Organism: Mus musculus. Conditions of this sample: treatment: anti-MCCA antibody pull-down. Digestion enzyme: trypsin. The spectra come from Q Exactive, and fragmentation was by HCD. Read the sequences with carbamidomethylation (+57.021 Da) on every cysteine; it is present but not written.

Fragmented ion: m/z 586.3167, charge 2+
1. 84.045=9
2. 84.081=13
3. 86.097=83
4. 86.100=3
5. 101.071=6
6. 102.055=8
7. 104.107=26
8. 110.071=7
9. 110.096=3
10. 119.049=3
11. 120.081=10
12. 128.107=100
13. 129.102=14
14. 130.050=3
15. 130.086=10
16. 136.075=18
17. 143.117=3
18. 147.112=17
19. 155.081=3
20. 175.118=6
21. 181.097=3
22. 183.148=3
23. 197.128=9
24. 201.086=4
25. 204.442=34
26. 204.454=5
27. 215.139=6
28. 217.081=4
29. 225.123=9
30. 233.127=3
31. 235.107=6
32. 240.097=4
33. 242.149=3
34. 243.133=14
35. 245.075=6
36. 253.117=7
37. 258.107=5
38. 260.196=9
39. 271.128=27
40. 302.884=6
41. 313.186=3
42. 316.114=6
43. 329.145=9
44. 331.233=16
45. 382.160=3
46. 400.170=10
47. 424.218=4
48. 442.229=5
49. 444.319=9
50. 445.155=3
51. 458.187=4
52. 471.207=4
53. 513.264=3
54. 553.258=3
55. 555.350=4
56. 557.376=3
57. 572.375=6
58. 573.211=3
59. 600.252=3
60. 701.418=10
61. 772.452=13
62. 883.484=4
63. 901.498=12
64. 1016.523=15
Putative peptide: [+42.0106]-LDEAEQLALK (low, 40%); alternatively [+42.0106]-LDEAEQIALK (low, 40%)
Mass alone cannot separate the I and L versions.
Peak labels (best match):
147.112 y1+
260.196 y2+
331.233 y3+
444.319 y4+
572.375 y5+
701.418 y6+
772.452 y7+
901.498 y8+
1016.523 y9+
271.128 b2+
400.170 b3+
471.207 b4+
600.252 b5+
129.102 y1-H2O+
130.086 y1-NH3+
555.350 y5-NH3+
883.484 y8-H2O+
253.117 b2-H2O+
382.160 b3-H2O+
128.107 a1+
243.133 a2+
201.086 int. EA
217.081 int. DE-CO
240.097 int. EQ-H2O
242.149 int. QL
245.075 int. DE
258.107 int. EQ
313.186 int. QLA
316.114 int. DEA
329.145 int. AEQ
442.229 int. AEQL
445.155 int. DEAE
458.187 int. EAEQ
84.045 immonium E-H2O
84.081 immonium K-NH3
86.097 immonium L/I
101.071 immonium Q
102.055 immonium E